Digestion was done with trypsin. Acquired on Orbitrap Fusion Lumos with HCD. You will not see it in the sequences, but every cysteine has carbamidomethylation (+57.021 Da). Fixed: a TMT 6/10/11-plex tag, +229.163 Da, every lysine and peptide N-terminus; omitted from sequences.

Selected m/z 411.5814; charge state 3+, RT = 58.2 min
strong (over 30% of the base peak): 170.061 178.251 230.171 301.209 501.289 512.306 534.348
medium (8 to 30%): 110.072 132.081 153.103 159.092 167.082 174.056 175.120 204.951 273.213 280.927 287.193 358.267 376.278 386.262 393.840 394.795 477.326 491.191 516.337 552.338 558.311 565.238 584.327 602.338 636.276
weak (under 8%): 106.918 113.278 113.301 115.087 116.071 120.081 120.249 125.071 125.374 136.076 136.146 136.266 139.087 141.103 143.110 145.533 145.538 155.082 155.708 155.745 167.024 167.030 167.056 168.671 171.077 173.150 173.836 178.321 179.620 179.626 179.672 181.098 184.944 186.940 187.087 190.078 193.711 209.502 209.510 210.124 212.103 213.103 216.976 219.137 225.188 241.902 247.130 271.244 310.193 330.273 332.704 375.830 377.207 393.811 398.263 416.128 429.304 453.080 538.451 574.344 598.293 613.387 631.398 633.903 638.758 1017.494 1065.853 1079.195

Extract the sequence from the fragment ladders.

Precursor record: m/z 411.5814 | charge 3+ | neutral mass 1231.722 Da.

y ions read from the C-terminal end; the starting point is water plus a proton (19.018):
y1 376.278: +357.260 = K(+229.16)
y2 477.326: +101.048 = T
y3 534.348: +57.022 = G
y4 631.398: +97.050 = P
Last y ion to whole peptide (MH+): 601.33 = possibly W + W, after taking off the terminal +229.16

b ions: N-terminus first, starting mass one proton (1.007):
b1 287.193: +286.186 = G with the terminal +229.16
b2 386.262: +99.069 = V
b3 501.289: +115.027 = D
b4 602.338: +101.049 = T

The peptide in the match is GVDTPGTK, at 1231.718 Da by calculation.

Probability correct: 0.99
Identified fragments: 376.28: y1 +K | 477.33: y2 +T | 534.35: y3 +G | 631.40: y4 +P | 287.19: b1 +G | 386.26: b2 +V | 501.29: b3 +D | 602.34: b4 +T | 516.34: y3-H2O | 613.39: y4-H2O | 584.33: b4-H2O | 358.27: a2 | 574.34: a4 | 230.17: whole tag